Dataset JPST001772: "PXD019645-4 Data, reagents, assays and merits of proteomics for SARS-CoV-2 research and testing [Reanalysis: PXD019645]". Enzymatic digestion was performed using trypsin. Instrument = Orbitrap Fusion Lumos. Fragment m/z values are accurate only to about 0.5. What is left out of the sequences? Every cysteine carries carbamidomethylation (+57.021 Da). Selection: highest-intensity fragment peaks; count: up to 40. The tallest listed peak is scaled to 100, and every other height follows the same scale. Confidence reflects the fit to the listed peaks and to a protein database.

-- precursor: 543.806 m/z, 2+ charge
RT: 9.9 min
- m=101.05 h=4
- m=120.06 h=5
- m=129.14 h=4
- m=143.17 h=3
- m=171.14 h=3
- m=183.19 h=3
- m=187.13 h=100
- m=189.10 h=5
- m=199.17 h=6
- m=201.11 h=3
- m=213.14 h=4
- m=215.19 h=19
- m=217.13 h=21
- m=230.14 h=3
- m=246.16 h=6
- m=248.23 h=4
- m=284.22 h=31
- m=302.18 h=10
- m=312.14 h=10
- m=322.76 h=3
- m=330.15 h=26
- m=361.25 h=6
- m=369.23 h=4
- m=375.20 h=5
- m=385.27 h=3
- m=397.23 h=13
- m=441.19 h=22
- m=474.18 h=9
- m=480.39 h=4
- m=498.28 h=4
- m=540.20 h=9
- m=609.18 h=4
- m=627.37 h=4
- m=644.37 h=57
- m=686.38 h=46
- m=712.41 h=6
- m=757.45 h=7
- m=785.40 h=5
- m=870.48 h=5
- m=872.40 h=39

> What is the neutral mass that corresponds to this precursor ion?
Using (m/z − 1.00728) × 2, the mass is 1085.597 Da.

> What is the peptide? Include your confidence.
1) TISVPDVEVK 99%

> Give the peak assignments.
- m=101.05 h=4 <?>
- m=120.06 h=5 <?>
- m=129.14 h=4 <y1-H2O>
- m=143.17 h=3 <?>
- m=171.14 h=3 <?>
- m=183.19 h=3 <?>
- m=187.13 h=100 <a2>
- m=189.10 h=5 <?>
- m=199.17 h=6 <?>
- m=201.11 h=3 <?>
- m=213.14 h=4 <?>
- m=215.19 h=19 <b2>
- m=217.13 h=21 <?>
- m=230.14 h=3 <?>
- m=246.16 h=6 <y2>
- m=248.23 h=4 <?>
- m=284.22 h=31 <b3-H2O>
- m=302.18 h=10 <b3>
- m=312.14 h=10 <?>
- m=322.76 h=3 <?>
- m=330.15 h=26 <?>
- m=361.25 h=6 <?>
- m=369.23 h=4 <?>
- m=375.20 h=5 <y3>
- m=385.27 h=3 <?>
- m=397.23 h=13 <?>
- m=441.19 h=22 <?>
- m=474.18 h=9 <y4>
- m=480.39 h=4 <b5-H2O>
- m=498.28 h=4 <b5>
- m=540.20 h=9 <?>
- m=609.18 h=4 <?>
- m=627.37 h=4 <?>
- m=644.37 h=57 <?>
- m=686.38 h=46 <y6>
- m=712.41 h=6 <b7>
- m=757.45 h=7 <?>
- m=785.40 h=5 <y7>
- m=870.48 h=5 <?>
- m=872.40 h=39 <y8>

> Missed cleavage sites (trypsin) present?
It has none.

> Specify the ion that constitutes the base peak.
The annotation at m/z 187.13 is a2, which stands for the first 2 residues (TI), charge 1+, minus CO.

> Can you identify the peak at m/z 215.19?
What appears at m/z 215.19 is b2, namely the first 2 residues (TI), charge 1+.

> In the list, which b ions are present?
b2, b3, b5 and b7.